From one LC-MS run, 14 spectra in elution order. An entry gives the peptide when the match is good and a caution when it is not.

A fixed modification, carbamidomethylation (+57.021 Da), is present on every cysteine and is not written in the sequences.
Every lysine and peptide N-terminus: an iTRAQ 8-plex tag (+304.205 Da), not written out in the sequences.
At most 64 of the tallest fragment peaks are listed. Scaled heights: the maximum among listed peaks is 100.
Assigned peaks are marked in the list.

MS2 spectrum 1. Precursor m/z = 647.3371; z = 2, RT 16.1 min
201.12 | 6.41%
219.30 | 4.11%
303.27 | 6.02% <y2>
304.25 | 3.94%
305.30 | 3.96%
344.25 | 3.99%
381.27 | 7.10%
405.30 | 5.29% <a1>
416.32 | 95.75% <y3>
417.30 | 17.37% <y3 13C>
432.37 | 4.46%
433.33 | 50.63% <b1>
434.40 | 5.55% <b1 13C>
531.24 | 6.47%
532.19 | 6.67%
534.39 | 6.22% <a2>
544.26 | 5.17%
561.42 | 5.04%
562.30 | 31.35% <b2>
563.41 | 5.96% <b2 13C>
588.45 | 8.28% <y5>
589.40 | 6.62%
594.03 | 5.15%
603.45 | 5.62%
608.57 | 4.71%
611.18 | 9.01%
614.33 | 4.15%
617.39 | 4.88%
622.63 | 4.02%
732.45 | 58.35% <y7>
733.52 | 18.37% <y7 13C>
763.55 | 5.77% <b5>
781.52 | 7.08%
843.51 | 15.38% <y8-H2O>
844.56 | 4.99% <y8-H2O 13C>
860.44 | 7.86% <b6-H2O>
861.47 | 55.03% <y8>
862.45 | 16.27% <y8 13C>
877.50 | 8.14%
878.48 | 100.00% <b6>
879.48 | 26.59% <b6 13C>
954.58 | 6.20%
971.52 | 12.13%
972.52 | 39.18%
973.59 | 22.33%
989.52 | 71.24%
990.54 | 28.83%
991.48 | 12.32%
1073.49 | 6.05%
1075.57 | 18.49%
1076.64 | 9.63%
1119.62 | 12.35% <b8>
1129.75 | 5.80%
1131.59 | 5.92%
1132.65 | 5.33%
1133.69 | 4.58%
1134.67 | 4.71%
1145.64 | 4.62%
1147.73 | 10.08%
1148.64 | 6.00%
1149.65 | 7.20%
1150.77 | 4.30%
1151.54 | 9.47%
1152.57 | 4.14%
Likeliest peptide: QESGGDLQR (high, 99%)

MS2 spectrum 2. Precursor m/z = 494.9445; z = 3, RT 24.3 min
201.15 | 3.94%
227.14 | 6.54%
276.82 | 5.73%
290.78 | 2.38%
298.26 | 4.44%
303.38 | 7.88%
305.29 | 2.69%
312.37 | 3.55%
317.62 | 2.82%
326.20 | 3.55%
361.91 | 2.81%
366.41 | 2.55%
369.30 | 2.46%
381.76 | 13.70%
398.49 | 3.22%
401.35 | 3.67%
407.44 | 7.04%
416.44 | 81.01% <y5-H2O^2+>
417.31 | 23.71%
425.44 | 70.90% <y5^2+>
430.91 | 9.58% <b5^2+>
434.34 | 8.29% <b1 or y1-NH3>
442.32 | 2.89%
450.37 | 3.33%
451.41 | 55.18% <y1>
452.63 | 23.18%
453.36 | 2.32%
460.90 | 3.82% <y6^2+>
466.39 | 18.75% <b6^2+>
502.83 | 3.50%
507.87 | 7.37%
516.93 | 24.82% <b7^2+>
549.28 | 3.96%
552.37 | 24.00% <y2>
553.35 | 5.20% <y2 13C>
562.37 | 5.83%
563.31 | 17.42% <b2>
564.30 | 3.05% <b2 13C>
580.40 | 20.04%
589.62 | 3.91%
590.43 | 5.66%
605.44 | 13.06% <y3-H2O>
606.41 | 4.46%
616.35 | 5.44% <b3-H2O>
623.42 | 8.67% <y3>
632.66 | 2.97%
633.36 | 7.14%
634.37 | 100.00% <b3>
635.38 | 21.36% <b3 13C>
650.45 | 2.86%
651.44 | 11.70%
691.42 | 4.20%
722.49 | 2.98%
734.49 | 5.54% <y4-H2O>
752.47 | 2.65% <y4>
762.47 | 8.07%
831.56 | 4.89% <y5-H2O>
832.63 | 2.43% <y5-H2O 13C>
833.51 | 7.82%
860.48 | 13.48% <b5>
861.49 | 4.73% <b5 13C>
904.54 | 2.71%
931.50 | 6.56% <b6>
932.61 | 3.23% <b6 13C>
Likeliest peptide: EEAPEATK (high, 99%)

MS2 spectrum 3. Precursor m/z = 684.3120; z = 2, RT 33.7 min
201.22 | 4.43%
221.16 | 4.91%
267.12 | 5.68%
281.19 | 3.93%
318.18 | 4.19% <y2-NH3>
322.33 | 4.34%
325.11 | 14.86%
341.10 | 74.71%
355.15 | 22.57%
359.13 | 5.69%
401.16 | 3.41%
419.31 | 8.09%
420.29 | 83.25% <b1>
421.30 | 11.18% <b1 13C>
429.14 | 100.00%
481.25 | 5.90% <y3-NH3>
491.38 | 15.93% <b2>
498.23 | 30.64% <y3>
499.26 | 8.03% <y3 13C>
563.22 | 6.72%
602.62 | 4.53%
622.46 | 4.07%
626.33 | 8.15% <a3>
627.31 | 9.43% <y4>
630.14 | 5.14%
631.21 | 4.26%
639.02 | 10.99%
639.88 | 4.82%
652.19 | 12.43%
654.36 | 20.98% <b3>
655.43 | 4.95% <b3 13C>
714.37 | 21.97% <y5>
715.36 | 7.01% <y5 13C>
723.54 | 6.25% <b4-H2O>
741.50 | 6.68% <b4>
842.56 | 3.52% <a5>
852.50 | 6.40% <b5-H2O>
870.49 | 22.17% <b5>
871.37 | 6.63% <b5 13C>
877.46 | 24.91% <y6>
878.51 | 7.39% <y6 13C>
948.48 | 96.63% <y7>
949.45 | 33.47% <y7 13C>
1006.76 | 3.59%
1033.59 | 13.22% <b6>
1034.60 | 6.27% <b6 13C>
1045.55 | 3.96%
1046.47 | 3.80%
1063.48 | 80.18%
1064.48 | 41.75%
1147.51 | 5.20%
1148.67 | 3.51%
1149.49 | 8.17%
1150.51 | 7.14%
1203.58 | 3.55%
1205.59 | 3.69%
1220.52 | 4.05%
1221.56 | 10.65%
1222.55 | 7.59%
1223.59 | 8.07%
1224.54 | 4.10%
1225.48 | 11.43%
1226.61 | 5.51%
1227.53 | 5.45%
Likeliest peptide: DAYSEYCR (high, 99%)

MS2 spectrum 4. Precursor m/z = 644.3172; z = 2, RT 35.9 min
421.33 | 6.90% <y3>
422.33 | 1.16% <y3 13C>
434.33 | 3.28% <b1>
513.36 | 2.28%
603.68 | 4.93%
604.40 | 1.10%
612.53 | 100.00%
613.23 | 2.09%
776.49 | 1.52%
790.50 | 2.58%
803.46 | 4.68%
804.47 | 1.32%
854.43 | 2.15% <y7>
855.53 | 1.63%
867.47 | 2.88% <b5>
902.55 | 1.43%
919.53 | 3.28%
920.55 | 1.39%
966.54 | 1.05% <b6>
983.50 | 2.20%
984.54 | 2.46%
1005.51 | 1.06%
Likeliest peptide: ENGM[Oxidation]DVFR (fairly high, 90%)

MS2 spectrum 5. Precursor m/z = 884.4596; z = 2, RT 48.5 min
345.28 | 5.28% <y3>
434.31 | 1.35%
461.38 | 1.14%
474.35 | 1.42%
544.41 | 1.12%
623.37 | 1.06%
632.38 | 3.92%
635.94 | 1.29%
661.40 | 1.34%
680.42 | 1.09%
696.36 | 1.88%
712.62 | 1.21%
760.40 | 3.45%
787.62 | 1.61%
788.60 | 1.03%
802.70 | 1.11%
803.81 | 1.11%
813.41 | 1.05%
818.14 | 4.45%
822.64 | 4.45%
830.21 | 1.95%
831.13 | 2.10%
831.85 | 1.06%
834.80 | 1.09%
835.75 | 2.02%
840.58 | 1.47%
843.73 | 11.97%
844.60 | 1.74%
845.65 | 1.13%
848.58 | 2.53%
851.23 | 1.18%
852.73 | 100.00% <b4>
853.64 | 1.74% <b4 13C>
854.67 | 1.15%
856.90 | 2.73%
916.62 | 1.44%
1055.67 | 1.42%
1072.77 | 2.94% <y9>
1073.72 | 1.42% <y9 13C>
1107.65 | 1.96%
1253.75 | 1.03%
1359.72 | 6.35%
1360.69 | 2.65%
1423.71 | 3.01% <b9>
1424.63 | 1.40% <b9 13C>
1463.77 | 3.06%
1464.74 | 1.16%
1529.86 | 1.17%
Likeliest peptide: EM[Oxidation]DRETLIDVAR (fairly high, 90%)

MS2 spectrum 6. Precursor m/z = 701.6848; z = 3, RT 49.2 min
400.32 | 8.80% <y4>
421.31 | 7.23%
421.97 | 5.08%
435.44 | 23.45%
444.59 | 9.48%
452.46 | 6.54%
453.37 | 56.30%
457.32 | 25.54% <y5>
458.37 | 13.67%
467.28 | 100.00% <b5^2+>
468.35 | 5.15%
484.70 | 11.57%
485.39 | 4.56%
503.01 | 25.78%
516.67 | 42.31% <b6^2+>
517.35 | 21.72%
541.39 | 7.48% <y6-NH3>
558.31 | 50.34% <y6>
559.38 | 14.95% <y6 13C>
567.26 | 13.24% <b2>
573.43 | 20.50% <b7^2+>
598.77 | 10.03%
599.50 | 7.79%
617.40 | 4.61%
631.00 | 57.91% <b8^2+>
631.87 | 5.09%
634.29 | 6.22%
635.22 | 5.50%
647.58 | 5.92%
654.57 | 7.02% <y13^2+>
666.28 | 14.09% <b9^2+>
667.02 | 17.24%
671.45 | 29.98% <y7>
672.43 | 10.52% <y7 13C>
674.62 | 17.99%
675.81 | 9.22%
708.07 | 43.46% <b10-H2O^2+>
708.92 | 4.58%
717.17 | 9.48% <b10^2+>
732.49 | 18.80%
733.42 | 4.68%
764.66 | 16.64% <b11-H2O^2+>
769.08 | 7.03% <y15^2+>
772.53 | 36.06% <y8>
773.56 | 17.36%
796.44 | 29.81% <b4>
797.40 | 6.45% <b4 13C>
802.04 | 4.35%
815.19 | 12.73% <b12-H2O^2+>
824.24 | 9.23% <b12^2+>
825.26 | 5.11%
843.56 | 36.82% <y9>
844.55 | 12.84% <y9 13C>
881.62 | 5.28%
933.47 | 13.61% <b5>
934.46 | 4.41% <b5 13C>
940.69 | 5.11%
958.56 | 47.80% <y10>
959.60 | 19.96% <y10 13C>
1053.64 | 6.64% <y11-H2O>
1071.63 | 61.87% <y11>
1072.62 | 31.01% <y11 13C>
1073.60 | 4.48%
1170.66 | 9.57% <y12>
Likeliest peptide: M[Oxidation]DNDHVIDATLTGGPAR (high, 99%)

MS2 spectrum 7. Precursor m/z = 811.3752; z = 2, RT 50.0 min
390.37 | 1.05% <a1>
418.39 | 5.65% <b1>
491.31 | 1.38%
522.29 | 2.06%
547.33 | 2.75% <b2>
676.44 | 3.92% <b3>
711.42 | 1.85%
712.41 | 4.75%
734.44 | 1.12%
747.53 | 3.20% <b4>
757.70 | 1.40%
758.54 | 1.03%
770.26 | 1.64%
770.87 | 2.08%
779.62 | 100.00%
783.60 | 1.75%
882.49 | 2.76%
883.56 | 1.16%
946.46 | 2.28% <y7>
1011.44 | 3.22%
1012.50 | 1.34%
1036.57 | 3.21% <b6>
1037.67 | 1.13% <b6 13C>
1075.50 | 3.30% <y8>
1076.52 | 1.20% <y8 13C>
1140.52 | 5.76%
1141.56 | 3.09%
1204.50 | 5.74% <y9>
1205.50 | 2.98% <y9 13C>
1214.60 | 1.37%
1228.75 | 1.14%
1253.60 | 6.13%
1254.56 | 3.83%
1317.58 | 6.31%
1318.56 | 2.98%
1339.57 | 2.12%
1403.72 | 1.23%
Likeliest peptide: IEEACEM[Oxidation]YTR (fairly high, 90%)

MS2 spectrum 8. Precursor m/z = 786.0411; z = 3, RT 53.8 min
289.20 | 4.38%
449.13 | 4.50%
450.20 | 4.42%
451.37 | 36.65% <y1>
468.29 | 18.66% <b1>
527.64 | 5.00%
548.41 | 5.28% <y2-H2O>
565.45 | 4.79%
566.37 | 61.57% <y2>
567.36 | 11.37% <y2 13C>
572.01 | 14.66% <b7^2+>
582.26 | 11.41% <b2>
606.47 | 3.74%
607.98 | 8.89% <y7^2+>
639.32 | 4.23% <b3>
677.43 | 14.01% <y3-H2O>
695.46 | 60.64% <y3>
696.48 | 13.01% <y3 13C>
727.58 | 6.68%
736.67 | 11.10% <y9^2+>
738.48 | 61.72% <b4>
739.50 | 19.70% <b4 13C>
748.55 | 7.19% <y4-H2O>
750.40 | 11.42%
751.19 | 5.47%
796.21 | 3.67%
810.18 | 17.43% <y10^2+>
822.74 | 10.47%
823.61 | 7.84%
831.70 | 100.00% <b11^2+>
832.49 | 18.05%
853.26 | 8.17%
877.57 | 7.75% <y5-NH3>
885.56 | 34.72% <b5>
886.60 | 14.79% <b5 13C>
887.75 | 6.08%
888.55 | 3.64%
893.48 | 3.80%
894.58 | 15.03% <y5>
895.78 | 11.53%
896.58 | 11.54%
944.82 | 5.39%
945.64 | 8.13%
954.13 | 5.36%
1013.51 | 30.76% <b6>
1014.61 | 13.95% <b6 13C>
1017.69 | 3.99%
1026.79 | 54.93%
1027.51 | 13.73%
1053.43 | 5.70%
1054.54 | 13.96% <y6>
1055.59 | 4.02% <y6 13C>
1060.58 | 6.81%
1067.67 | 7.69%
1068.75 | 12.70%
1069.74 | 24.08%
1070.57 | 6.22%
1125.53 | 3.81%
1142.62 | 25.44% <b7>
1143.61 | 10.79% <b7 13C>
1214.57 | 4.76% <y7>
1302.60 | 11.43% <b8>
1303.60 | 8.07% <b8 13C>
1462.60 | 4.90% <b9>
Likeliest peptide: YNGVFQECCQAEDK (high, 99%)

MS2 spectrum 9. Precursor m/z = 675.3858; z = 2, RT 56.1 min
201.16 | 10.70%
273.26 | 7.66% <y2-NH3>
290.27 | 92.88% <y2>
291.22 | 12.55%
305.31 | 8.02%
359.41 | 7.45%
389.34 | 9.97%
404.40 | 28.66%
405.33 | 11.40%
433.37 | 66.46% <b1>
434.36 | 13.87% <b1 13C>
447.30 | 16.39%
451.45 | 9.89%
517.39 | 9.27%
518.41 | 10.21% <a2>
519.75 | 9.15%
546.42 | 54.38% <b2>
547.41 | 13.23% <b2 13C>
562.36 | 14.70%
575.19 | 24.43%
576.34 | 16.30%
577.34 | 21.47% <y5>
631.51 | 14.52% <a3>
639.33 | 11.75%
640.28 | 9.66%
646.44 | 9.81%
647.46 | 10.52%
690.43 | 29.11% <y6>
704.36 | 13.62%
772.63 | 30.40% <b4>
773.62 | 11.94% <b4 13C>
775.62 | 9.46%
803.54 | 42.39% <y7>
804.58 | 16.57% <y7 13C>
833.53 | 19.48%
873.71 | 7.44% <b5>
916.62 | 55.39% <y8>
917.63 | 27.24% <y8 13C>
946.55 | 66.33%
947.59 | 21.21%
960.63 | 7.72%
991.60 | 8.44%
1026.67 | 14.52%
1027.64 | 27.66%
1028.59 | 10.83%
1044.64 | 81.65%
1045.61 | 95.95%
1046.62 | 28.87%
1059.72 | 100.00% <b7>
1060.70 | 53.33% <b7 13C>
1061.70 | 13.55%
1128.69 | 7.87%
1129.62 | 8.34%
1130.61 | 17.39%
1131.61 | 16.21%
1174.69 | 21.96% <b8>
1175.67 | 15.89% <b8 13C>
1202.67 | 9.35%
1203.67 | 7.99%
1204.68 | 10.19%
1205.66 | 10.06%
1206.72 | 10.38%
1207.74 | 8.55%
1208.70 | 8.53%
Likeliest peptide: QLLLTADDR as its M+1 isotope (medium, 75%)

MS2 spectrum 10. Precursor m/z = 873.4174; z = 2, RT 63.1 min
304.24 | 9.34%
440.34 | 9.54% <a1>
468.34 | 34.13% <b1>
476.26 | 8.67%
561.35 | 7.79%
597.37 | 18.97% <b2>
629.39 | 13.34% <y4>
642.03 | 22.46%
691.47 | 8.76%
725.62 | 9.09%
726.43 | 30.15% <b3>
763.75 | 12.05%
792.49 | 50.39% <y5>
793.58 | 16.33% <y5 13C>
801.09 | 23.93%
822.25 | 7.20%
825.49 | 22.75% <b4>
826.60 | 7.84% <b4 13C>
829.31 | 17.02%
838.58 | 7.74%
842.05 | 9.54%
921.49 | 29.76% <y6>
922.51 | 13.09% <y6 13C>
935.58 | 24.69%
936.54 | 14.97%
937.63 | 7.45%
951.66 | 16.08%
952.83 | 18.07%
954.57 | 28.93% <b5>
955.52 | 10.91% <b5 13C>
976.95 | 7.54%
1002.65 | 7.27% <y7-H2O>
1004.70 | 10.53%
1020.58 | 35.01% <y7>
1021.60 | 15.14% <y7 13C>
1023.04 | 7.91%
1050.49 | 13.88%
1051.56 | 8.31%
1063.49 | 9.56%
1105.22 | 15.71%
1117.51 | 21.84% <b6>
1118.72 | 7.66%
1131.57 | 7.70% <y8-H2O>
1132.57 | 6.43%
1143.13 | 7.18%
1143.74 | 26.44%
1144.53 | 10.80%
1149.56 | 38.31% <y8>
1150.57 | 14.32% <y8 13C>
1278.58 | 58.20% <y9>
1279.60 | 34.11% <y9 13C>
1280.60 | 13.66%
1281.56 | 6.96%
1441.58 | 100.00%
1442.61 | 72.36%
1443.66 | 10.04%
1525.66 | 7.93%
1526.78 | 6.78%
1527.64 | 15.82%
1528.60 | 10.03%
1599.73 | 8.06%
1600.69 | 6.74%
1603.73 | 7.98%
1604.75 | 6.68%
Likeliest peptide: YEEVEYYYQR (high, 99%)

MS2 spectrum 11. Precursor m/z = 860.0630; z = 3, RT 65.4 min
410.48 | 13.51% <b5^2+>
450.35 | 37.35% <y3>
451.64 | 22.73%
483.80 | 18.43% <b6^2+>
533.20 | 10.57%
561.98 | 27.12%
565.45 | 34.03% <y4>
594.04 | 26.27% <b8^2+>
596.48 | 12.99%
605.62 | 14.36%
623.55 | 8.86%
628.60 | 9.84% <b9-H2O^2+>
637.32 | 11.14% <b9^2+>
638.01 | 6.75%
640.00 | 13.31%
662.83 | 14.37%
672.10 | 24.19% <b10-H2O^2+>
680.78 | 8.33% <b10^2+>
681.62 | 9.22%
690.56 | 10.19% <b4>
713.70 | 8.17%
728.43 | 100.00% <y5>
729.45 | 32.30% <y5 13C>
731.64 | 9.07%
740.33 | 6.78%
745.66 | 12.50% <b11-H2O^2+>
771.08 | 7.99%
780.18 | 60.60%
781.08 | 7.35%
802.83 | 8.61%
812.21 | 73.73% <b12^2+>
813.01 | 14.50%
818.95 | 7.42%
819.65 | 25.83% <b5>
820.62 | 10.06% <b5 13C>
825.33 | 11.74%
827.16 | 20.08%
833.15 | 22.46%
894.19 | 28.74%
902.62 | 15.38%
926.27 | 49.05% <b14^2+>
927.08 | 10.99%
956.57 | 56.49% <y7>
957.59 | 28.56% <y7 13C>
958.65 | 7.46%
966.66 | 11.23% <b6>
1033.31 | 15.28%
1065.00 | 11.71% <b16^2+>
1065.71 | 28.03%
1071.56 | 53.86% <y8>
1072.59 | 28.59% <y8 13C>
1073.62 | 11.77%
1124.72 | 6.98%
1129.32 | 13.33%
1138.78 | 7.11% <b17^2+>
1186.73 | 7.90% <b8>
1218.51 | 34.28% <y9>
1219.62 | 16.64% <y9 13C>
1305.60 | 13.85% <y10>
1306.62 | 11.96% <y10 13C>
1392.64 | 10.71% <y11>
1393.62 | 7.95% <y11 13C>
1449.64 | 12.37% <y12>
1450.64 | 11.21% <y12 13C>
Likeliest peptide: RSAAEM[Oxidation]YGSSFDLDYDFQR (high, 99%)

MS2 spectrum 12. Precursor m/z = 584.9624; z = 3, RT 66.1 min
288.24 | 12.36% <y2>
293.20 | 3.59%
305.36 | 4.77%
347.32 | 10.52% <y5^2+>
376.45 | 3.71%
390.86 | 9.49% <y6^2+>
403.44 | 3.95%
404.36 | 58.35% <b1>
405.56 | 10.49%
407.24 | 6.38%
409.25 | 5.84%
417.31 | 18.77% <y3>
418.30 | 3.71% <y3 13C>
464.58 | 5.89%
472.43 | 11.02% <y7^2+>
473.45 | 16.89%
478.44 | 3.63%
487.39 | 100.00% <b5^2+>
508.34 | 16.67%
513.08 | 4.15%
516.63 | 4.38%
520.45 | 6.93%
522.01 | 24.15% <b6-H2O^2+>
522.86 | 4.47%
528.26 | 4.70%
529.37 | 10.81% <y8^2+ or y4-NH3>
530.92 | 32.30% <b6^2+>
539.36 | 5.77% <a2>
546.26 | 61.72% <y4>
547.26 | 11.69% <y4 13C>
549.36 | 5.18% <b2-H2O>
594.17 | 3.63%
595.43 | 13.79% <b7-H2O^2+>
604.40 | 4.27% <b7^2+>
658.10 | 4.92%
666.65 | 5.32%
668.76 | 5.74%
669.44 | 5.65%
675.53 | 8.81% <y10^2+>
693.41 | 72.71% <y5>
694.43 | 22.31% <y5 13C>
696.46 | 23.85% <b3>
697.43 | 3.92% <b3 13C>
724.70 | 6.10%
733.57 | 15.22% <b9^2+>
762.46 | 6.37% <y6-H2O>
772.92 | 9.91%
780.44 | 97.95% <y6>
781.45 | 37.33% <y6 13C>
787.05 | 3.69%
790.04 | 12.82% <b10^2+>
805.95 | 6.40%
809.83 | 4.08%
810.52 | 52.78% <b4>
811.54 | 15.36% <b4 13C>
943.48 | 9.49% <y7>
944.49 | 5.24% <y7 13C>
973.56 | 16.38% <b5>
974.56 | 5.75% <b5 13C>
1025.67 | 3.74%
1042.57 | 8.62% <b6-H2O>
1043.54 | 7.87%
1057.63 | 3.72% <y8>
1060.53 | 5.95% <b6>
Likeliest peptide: VYENYSFEELR (high, 99%)

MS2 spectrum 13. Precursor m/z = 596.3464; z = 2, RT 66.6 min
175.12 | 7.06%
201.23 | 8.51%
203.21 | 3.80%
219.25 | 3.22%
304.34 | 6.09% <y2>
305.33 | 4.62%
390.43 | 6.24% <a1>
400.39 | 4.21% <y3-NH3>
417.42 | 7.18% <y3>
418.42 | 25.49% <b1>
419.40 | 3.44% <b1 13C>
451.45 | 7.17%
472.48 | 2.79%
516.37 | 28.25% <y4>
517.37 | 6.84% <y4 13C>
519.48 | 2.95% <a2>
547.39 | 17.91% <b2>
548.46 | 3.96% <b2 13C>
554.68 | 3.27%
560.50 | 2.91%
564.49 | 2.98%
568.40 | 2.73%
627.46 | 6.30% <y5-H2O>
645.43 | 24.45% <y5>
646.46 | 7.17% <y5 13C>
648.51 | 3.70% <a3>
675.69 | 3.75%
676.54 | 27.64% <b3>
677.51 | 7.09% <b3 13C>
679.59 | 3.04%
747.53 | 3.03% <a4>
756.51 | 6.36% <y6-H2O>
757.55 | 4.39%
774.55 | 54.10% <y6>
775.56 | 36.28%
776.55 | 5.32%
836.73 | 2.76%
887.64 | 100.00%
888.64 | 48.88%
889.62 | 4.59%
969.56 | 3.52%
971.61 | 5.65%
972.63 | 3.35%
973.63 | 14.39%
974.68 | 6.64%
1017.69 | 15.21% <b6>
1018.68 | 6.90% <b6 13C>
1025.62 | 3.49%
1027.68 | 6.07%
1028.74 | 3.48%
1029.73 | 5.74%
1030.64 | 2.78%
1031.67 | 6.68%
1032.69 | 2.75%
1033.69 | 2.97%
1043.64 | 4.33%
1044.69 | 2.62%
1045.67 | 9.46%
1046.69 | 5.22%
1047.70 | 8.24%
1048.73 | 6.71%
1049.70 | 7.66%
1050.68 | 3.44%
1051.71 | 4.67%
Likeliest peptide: LEEVLER (high, 99%)

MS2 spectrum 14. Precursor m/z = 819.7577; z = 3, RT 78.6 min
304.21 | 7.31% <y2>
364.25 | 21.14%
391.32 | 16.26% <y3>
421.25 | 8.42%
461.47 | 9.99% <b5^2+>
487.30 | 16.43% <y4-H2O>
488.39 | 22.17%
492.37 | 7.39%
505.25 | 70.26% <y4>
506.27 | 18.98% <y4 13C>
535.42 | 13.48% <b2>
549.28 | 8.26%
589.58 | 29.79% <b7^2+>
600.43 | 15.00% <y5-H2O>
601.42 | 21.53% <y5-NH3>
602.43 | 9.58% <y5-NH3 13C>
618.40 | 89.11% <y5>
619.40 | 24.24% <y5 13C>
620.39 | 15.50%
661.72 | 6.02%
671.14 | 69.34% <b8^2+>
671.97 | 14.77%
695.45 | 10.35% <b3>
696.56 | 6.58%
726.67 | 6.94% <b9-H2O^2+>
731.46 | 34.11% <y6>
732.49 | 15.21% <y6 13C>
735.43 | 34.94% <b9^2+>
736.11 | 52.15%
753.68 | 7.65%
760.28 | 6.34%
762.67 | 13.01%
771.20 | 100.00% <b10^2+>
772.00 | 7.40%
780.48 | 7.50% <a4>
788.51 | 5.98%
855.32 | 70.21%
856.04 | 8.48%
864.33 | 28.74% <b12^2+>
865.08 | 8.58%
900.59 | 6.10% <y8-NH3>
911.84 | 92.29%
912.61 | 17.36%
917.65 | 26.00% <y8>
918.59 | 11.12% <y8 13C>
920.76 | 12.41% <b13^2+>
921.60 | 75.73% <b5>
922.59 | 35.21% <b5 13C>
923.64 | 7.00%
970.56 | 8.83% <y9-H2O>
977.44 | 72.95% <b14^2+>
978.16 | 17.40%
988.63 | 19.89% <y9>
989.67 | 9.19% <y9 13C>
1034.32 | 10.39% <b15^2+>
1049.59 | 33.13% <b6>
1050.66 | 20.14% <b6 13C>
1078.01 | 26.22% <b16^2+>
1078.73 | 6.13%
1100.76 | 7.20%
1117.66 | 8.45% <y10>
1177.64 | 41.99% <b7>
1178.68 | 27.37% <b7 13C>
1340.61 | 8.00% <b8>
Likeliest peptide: TECLIQQYEAVSLLNSER (high, 99%)

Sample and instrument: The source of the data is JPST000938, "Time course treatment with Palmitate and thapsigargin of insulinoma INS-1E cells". Material from Rattus rattus was analysed. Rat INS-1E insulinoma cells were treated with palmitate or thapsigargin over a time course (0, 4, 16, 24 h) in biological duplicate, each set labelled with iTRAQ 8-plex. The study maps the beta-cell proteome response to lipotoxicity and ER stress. Conditions of this sample: material: INS-1E insulinoma cells; strain: INS-1E. The digest was prepared with trypsin. Recorded with CID fragmentation (instrument: LTQ Orbitrap Velos). Expect fragment mass errors of up to 0.5 m/z.